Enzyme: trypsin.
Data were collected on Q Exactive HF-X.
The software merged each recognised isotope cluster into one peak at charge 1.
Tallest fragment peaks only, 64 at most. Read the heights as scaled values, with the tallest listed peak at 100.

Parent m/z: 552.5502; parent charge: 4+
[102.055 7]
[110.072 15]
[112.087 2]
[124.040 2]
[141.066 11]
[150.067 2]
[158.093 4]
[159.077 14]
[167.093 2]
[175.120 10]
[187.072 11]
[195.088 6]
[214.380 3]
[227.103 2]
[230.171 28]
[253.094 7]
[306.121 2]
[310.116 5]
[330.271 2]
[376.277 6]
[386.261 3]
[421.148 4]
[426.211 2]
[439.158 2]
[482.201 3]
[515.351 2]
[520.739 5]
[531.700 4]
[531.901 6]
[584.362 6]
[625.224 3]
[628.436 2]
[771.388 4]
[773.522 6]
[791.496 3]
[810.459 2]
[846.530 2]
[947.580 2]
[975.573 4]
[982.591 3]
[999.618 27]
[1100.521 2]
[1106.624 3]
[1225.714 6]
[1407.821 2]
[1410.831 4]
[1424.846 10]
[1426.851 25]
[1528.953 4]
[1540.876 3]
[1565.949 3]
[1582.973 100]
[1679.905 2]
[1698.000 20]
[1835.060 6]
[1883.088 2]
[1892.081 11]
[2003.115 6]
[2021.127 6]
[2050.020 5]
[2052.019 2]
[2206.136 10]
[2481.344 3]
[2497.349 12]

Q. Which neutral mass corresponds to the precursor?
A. Computed: 2206.172 Da. Method: (m/z − 1.00728) × 4.

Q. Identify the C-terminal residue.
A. Lysine (K).

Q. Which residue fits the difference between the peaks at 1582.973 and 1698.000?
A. They sit 115.027 apart, and that matches aspartate (D) (residue mass 115.027).

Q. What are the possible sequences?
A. GEEGHDPK(tmt)EPEQLRK(tmt)
Posterior probability: 99%

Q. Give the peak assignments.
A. y(1) +K(tmt) at 376.277; y(4) +QLR at 773.522; y(6) +PE at 999.618; y(9) +PK(tmt)E at 1582.973; y(10) +D at 1698.000; y(11) +H at 1835.060; y(12) +G at 1892.081; y(13) +E at 2021.127; b(2) +GE at 187.072; b(6) at 625.224; y(2)-17 at 515.351; y(3)-17 at 628.436; y(6)-17 at 982.591; y(9)-17 at 1565.949; y(13)-18 at 2003.115; a(2) at 159.077; internal GH-28 at 167.093; internal GH at 195.088; internal EP at 227.103; internal HD at 253.094; internal GHD at 310.116; internal EGHD at 439.158; internal PK(tmt)E at 584.362; internal PK(tmt)EPE at 810.459; imm E at 102.055; imm H at 110.072; imm R-17 at 112.087; tag ion at 230.171

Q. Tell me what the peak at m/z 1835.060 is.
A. The peak at m/z 1835.060 is y(11): the last 11 residues (HDPKEPEQLRK), charge 1+.

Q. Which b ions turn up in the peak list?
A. b2 and b6.

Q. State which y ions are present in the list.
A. y1, y4, y6, y9, y10, y11, y12 and y13.

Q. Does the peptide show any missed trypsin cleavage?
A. 2 altogether: after K8 and R14.